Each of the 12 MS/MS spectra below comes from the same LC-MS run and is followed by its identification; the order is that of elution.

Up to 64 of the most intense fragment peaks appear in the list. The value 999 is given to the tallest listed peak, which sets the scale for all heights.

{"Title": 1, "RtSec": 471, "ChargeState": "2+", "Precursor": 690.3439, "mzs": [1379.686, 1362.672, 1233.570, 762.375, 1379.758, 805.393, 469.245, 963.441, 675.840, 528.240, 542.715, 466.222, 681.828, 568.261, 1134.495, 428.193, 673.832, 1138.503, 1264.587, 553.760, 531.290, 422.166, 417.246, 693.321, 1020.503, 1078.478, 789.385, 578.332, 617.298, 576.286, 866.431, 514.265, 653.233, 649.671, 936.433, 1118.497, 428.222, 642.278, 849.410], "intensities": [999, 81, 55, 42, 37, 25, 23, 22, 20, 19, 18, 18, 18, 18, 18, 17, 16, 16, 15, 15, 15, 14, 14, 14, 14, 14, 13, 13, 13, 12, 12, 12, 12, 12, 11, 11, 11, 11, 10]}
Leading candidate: RYQQWSNNGVK
Confidence in the match: 0.90
Ion assignments:
417.246: y4
531.290: y5 +N
576.286: b4
762.375: b5 +W
849.410: b6 +S
963.441: b7 +N
1134.495: b9 +NG
1233.570: b10 +V
617.298: b10++
514.265: y5-NH3
681.828: prec-NH3++
1379.686: prec

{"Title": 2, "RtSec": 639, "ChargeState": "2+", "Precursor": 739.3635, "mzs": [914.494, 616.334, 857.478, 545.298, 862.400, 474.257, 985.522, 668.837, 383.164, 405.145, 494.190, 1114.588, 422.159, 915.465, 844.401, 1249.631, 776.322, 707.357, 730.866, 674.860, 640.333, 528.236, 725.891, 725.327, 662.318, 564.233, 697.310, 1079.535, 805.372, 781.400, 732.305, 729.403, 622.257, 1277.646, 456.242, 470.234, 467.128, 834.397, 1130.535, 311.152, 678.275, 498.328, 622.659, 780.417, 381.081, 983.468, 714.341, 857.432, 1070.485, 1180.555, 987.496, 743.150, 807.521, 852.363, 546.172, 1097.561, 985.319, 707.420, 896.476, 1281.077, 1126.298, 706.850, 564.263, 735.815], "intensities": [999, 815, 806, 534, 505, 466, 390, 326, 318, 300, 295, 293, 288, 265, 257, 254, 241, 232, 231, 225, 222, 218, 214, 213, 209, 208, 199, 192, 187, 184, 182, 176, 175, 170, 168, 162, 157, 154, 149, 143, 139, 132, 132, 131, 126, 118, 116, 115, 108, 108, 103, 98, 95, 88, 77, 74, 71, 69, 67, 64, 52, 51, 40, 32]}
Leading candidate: AEYEAGQIAAPTEK
Confidence in the match: 0.99
Ion assignments:
474.257: y4
545.298: y5 +A
616.334: y6 +A
857.478: y8 +QI
914.494: y9 +G
1114.588: y11 +EA
1277.646: y12 +Y
564.233: b5
862.400: b8 +GQI
1097.561: y11-NH3
422.159: internal EYE

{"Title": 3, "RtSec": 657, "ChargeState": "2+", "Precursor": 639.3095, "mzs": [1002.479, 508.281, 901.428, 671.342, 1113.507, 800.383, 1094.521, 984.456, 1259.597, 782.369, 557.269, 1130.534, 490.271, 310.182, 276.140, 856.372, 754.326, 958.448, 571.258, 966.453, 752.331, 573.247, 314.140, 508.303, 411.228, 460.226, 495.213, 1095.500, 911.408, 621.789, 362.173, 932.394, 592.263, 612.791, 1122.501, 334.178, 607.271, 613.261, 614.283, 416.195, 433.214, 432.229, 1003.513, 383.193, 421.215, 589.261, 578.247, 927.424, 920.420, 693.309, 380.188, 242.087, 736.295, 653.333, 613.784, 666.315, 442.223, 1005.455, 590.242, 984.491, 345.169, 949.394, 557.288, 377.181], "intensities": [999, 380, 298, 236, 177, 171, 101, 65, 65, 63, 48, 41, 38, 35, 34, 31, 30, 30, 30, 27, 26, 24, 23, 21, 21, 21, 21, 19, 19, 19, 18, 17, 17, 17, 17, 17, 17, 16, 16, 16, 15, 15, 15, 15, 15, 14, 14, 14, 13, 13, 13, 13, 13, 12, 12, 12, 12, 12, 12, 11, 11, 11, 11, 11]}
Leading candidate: FQTTEYPTYK
Confidence in the match: 0.99
Ion assignments:
310.182: y2 +YK
411.228: y3 +T
508.281: y4 +P
671.342: y5 +Y
800.383: y6 +E
901.428: y7 +T
1002.479: y8 +T
1130.534: y9 +Q
276.140: b2 +FQ
377.181: b3 +T
607.271: b5 +TE
490.271: y4-H2O
653.333: y5-H2O
782.369: y6-H2O
984.456: y8-H2O
557.269: y9-NH3++
460.226: b4-H2O
589.261: b5-H2O
590.242: b5-NH3
752.331: b6-H2O
1113.507: b9-H2O
362.173: internal YPT
495.213: internal TTEY

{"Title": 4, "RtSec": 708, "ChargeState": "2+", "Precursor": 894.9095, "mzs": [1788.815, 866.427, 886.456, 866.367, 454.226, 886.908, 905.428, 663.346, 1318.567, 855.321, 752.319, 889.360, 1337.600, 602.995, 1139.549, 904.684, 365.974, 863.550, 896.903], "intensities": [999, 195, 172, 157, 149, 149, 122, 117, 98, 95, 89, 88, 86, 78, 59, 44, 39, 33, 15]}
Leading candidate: IPDQPSLDGNTVDM[+15.9949]DR
Confidence in the match: 0.90
Ion assignments:
752.319: y6
866.367: y7 +N
454.226: b4
866.427: b8
1318.567: y12-NH3
905.428: b9-H2O
1788.815: prec

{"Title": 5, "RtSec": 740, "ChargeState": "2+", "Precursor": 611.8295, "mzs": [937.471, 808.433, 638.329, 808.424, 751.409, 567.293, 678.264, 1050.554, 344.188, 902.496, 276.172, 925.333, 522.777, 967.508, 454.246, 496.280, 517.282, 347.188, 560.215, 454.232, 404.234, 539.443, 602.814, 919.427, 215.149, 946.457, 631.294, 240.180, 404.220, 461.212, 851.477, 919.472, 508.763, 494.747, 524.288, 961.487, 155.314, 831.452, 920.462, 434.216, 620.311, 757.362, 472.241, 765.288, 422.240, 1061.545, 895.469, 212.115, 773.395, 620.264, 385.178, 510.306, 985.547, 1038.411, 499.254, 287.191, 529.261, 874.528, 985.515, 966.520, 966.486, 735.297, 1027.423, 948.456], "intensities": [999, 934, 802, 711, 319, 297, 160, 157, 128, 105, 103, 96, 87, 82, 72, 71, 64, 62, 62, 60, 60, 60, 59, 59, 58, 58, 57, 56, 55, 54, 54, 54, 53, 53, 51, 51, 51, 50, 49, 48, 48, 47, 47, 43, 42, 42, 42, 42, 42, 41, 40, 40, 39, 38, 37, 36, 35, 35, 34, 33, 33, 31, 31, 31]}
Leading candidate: ATLEGIAYQTR
Confidence in the match: 0.99
Ion assignments:
276.172: y2 +TR
404.220: y3 +Q
567.293: y4 +Y
638.329: y5 +A
751.409: y6 +I
808.433: y7 +G
937.471: y8 +E
1050.554: y9 +L
472.241: b5
620.311: y5-H2O
919.472: y8-H2O
920.462: y8-NH3
454.232: b5-H2O
602.814: prec-H2O++

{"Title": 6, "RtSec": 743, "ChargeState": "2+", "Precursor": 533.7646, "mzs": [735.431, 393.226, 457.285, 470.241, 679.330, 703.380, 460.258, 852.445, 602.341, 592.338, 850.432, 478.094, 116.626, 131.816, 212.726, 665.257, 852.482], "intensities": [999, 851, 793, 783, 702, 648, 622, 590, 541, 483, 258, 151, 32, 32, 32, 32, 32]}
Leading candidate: TDFTAALDGR
Confidence in the match: 0.90
Ion assignments:
460.258: y4
703.380: y7 +TAA
850.432: y8 +F

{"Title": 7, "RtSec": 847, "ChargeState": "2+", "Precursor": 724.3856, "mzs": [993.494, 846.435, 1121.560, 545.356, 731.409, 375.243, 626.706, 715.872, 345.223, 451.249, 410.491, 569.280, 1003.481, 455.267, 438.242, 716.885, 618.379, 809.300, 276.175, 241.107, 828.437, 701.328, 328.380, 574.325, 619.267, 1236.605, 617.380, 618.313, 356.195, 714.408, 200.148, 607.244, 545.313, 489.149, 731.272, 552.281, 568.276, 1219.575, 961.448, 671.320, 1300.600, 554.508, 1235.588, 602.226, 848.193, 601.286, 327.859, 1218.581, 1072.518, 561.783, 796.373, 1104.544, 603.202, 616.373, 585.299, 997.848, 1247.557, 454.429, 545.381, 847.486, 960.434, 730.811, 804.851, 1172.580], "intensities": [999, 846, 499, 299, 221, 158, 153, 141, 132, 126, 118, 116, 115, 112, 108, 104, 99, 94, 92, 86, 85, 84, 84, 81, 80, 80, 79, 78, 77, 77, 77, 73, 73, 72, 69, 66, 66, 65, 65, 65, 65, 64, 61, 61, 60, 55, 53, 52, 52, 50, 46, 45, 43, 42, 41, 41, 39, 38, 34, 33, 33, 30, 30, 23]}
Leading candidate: VLNQFDDAGIVTR
Confidence in the match: 0.99
Ion assignments:
616.373: y6
731.409: y7 +D
846.435: y8 +D
993.494: y9 +F
1121.560: y10 +Q
1235.588: y11 +N
618.313: y11++
455.267: b4
960.434: b9
1172.580: b11 +IV
828.437: y8-H2O
1104.544: y10-NH3
552.281: y10-H2O++
1218.581: y11-NH3
438.242: b4-NH3
585.299: b5-NH3
715.872: prec-NH3++
1219.575: y11-NH3 isotope

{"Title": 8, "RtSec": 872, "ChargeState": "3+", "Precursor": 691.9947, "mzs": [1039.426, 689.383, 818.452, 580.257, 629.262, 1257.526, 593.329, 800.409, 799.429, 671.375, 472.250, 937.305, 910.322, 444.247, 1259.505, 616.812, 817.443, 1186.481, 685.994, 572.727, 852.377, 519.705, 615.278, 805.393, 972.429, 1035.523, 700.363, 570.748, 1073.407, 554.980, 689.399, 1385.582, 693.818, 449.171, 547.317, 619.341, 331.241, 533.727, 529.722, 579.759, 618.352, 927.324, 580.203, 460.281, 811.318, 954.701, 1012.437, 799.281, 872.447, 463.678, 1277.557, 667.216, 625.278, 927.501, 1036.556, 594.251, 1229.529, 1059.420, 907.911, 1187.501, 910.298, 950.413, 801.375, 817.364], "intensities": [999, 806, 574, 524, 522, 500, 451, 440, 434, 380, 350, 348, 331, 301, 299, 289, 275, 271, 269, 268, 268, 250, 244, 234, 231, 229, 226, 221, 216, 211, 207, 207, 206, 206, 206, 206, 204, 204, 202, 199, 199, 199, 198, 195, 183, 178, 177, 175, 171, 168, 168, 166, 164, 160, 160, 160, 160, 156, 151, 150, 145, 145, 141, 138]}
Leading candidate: IQNQHGDMDFAQAASELAK
Confidence in the match: 0.90
Ion assignments:
460.281: y4
547.317: y5 +S
618.352: y6 +A
689.383: y7 +A
817.443: y8 +Q
1039.426: b9
1186.481: b10 +F
1257.526: b11 +A
629.262: b11++
1385.582: b12 +Q
671.375: y7-H2O
799.429: y8-H2O
800.409: y8-NH3
907.911: y17-H2O++
972.429: y18-NH3++
1229.529: a11
685.994: prec-H2O+++

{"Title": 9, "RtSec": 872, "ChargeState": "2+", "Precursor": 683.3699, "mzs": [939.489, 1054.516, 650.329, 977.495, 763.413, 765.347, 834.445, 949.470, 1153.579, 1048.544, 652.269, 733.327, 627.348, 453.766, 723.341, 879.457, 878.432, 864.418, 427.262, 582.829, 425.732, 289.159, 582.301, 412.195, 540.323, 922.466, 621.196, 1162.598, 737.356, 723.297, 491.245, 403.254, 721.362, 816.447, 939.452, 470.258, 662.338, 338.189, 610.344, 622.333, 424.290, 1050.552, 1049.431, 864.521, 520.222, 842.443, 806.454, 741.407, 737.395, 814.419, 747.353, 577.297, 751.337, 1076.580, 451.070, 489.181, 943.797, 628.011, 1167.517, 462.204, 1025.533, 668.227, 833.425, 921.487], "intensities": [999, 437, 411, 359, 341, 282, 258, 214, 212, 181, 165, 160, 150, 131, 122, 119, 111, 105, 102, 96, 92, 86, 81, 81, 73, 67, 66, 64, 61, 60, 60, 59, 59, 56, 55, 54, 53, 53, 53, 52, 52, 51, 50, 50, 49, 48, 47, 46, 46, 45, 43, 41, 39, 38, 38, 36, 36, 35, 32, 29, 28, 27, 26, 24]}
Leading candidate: VLVDPSQSHLLAS
Confidence in the match: 0.99
Ion assignments:
403.254: y4
540.323: y5 +H
627.348: y6 +S
842.443: y8 +SQ
939.489: y9 +P
470.258: y9++
1054.516: y10 +D
1153.579: y11 +V
577.297: y11++
427.262: b4
1076.580: b10
737.395: y7-H2O
921.487: y9-H2O
922.466: y9-NH3
622.333: b12-NH3++
650.329: internal PSQSHL

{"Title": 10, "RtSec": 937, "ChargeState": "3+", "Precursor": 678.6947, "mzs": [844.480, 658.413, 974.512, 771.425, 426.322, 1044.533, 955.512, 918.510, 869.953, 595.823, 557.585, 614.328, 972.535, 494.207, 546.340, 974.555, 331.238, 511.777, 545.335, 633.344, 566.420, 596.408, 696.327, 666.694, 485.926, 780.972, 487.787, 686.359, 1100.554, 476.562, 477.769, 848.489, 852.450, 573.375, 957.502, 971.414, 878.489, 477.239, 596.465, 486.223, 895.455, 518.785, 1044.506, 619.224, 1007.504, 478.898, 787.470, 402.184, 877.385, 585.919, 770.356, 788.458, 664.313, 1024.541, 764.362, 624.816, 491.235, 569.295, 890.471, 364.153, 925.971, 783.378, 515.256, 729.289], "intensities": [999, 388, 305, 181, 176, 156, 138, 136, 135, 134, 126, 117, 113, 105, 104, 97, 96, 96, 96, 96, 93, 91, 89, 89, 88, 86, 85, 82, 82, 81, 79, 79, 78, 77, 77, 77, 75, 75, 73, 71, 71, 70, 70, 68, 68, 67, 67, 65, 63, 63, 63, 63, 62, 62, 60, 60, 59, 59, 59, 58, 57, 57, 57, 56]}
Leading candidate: ALLKEESFGSQGEIVDALK
Confidence in the match: 0.90
Ion assignments:
331.238: y3 +ALK
545.335: y5 +VD
658.413: y6 +I
787.470: y7 +E
844.480: y8 +G
972.535: y9 +Q
771.425: b7
918.510: b8 +F
852.450: b16++
955.512: y9-NH3
477.769: y9-H2O++
957.502: b9-H2O
1044.533: b10-H2O
364.153: internal ESF

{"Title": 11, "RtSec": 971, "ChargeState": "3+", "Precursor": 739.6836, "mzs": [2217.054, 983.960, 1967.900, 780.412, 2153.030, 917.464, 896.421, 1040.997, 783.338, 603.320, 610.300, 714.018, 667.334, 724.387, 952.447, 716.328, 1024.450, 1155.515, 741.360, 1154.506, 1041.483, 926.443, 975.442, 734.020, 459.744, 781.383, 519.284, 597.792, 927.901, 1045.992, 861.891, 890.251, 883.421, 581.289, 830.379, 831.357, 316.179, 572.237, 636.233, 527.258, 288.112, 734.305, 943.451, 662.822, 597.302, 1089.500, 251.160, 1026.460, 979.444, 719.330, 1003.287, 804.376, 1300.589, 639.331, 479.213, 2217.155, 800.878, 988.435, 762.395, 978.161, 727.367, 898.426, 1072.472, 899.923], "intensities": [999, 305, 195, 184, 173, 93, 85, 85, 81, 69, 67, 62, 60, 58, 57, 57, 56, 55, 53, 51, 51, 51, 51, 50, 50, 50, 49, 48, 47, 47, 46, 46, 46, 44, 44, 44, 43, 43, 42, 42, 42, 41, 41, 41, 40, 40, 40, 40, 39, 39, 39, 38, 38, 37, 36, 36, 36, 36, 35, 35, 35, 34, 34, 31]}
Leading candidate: HLLMDLGHFEELDSGAM[+15.9949]SAK
Confidence in the match: 0.90
Ion assignments:
1024.450: y10
1300.589: y12 +FE
719.330: y13++ +H
804.376: y15++ +LG
861.891: y16++ +D
983.960: y18++ +LM
610.300: b5
780.412: b7 +LG
917.464: b8 +H
597.302: b10++ +FE
883.421: b16++
975.442: y18-NH3++
762.395: b7-H2O
734.020: prec-NH3+++
2217.054: prec

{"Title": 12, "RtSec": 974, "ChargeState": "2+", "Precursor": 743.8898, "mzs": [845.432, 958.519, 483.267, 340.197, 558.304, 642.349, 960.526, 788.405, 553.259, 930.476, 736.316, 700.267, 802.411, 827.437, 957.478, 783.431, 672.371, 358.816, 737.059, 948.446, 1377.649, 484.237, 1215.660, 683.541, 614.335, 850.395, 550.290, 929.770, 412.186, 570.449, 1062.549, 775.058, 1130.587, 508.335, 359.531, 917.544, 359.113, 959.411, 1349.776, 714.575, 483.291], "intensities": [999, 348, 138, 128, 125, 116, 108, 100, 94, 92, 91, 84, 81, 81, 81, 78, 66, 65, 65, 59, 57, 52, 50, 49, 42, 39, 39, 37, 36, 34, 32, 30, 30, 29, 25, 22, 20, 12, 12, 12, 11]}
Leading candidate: GDVSGLIGMVGPQTR
Confidence in the match: 0.90
Ion assignments:
558.304: y5
788.405: y7 +MV
845.432: y8 +G
958.519: y9 +I
1215.660: y12 +SGL
642.349: b7
483.267: y4-H2O

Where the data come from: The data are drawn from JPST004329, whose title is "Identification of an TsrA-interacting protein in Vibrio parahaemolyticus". The study asks how the small protein TsrA represses the type III secretion system 2 regulator VtrB in Vibrio parahaemolyticus. His-tagged TsrA on Ni-NTA beads was incubated with bacterial lysate, and a co-purifying band of about 17 kDa was cut from an SDS-PAGE gel and identified by LC-MS/MS. Proteins were subjected to digestion with trypsin.